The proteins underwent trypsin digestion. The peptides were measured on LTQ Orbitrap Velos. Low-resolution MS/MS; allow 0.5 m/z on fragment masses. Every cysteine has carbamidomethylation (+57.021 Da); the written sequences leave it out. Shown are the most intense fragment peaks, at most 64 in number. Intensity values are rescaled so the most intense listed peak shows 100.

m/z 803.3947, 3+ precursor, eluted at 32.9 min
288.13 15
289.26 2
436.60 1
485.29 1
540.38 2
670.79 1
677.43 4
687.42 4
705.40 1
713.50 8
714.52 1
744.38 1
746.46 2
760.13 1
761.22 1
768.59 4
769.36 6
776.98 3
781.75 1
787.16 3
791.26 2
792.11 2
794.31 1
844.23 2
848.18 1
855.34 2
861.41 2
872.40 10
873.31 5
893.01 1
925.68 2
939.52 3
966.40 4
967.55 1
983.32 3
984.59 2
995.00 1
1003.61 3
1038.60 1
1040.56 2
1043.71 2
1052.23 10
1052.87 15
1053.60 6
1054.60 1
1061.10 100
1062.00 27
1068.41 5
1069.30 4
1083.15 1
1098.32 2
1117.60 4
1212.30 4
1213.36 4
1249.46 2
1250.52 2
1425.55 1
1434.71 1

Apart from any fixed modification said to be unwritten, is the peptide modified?
None.

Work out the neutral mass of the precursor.
First m/z − 1.00728, then × 3: 2407.162 Da.

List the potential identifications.
FRHVFGQPVKNDQCYEDIR
Probability correct: 0.99
Could also be: none

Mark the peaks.
288.13  y_2
983.32  y_7
1212.30  y_9
984.59  y_16^2
1052.87  y_17^2
687.42  b_5
872.40  b_7
1068.41  b_9
713.50  b_12^2
1003.61  b_16^2
1061.10  b_17^2
1117.60  b_18^2
677.43  y_5-18
966.40  y_7-17
873.31  b_7+i
967.55  y_7-17+i
1069.30  b_9+i
1213.36  y_9+i